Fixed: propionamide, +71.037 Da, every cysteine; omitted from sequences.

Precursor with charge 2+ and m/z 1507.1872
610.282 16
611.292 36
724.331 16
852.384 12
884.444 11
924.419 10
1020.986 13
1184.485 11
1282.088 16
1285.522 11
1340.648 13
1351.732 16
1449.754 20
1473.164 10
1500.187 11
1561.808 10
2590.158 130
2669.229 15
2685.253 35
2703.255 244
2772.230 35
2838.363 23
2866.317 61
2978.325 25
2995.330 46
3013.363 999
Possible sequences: {"EIGLWFHPEELVDYTSCAQNWIYE": "high"}
Monoisotopic mass: 3012.3640 Da; Precursor mass error: -1.4 ppm; Matched intensity: 83%; Source protein: Nucleoside diphosphate kinase A (NME1, P15531); Residues: 129-152; Protein's organism: Homo sapiens; Measured neutral mass: 3012.360 Da; Order not shown by the fragments: E1-Y14, S16-A18
Annotated peaks: 610.282 y4; 724.331 y5; 852.384 y6; 1184.485 y9; 1285.522 y10; 2590.158 b21; 2703.255 b22; 2866.317 b23; 2685.253 b22-H2O; 3013.363 precursor

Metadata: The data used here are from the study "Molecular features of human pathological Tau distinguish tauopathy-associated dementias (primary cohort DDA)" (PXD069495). Organism: Homo sapiens. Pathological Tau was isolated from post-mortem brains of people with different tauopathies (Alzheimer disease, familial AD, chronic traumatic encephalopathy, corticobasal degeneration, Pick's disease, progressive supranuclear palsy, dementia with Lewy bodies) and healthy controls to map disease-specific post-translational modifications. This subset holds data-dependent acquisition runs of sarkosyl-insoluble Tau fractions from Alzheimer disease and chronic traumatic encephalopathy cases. Sample details: material: cerebral cortex; clinical group: Alzheimer disease; extract: sarkosyl-insoluble fraction. Protease for the digest: trypsin. Instrument of acquisition: timsTOF Pro.